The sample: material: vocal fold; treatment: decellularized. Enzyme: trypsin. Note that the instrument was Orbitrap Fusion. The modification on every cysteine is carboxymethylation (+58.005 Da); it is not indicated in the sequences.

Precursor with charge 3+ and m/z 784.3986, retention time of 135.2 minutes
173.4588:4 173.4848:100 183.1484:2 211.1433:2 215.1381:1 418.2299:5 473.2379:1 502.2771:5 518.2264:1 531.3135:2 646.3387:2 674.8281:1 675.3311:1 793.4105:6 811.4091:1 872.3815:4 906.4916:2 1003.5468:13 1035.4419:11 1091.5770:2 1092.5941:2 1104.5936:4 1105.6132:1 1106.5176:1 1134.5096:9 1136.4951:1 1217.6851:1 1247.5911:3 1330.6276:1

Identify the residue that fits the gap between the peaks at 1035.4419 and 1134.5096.
The residue mass of valine (V) is 99.0684, which matches the gap of 99.0677.

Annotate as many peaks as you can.
y4 418.2299 | internal PLFD 473.2379 | y9²⁺ 502.2771 | b8²⁺ 518.2264 | y5 531.3135 | y6 646.3387 | b11²⁺ 674.8281 | b11²⁺ isotope 675.3311 | y7 793.4105 | b7 872.3815 | y8 906.4916 | y9 1003.5468 | b8 1035.4419 | y10 1104.5936 | a9 1106.5176 | b9 1134.5096 | y11 1217.6851 | b10 1247.5911 | b11-H2O 1330.6276

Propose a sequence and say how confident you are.
DIFHTEEYVLTPLFDLPSSK - very strong, 99%

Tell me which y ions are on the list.
y4, y5, y6, y7, y8, y9, y10 and y11.